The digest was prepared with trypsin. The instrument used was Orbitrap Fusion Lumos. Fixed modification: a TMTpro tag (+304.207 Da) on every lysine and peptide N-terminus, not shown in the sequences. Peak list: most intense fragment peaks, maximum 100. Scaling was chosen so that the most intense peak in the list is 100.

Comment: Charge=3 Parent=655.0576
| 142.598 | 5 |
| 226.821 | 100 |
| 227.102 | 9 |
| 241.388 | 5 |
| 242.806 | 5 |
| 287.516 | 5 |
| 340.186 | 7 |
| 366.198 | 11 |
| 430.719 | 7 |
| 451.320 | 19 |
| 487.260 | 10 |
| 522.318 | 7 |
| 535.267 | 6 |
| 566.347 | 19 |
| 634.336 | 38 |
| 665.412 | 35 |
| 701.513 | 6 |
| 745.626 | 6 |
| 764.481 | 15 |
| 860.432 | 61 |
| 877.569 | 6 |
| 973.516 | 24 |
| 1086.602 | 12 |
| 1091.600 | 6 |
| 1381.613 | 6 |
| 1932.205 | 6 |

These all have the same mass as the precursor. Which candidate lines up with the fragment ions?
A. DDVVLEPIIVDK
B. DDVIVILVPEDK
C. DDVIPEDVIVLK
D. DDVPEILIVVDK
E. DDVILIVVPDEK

D
Per candidate, the matched b and y ions number 5 for A, 5 for B, 5 for C, 10 for D and 4 for E.

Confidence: high
Peak identities: int PE = 227.102; int PEI = 340.186; y1 = 451.320; b2 = 535.267; y2 = 566.347; b3 = 634.336; y3 = 665.412; y4 = 764.481; b5 = 860.432; y5 = 877.569; b6 = 973.516; b7 = 1086.602